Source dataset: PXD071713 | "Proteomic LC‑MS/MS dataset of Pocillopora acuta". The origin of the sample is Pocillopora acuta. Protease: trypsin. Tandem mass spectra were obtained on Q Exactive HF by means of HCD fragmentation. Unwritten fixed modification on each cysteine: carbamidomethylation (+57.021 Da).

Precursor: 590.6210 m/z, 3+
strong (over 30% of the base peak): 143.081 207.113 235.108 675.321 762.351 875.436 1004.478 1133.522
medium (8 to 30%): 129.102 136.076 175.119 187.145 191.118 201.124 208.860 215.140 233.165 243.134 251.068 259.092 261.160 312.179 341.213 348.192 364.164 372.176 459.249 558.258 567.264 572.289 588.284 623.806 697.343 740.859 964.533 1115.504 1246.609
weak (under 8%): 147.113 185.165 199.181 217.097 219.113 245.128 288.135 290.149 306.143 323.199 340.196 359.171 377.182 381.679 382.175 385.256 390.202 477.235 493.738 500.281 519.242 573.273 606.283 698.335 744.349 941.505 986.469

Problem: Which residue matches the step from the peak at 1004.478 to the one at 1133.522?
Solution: Between the peaks lies a gap of 129.044, matching glutamate (E), for which the residue mass is 129.043.

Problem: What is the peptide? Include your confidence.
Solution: AAFSFLEELSSEFHR - confident

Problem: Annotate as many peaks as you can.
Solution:
762.35,y6
1133.52,y9
875.44,y7
1004.48,y8
235.11,int. FS
675.32,y5
207.11,int. FS-CO
143.08,b2
175.12,y1
233.17,int. FL-CO
364.16,int. FSF-H2O
459.25,y3
1246.61,y10
588.28,y4
243.13,int. LE
372.18,int. LEE
623.81,y10++
215.14,int. LE-CO
740.86,y12++
261.16,int. FL
697.34,y11++
558.26,y9-H2O++
312.18,y2
191.12,int. AF-CO
259.09,int. EE
348.19,int. SFL
1115.50,y9-H2O
567.26,y9++
201.12,int. LS
382.18,int. FSF
986.47,y8-H2O
744.35,y6-H2O
381.68,y6++
493.74,y8-H2O++
519.24,int. FLEE
390.20,int. FLE
217.10,int. FS-H2O
290.15,b3
359.17,b4-H2O
477.24,int. SFLE
377.18,b4
306.14,int. AFS
219.11,int. AF
288.14,int. AFS-H2O

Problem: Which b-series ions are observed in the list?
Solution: b2, b3 and b4.

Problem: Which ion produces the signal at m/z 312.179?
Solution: Identity of m/z 312.179: y2 - the last 2 residues (HR), charge 1+.

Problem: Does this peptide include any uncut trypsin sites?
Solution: Zero.

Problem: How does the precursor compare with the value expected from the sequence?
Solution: The m/z calculates to 590.6213, so the error is -0.5 ppm.